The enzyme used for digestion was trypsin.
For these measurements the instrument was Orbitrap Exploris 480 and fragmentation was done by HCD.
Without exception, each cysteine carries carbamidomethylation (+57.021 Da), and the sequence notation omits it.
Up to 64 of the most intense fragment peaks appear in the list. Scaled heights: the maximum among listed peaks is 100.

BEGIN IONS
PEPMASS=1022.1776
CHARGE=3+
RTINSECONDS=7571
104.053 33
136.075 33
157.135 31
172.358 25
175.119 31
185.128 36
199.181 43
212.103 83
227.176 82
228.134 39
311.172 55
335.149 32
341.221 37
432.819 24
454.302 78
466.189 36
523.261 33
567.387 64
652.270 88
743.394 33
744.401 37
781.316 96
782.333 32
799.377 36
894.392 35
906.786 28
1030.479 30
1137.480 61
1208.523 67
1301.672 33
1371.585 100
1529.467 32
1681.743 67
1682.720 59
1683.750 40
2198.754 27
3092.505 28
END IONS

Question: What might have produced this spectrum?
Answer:
  LIINLPSTVEMATPNVYADQIEWMCR: 90%

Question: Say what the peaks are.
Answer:
104.05,Imm-M
136.08,Imm-Y
175.12,y1
199.18,a2
212.10,internal PN
227.18,b2
228.13,internal IN
311.17,internal PNV
335.15,y2
341.22,internal IIN
454.30,b4
466.19,y3
567.39,b5
652.27,y4
781.32,y5
894.39,y6
1137.48,y8
1208.52,y9
1371.59,y10
1681.74,y13

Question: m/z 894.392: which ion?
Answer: m/z 894.392 is labelled y6, which refers to the last 6 residues (IEWMCR), charge 1+.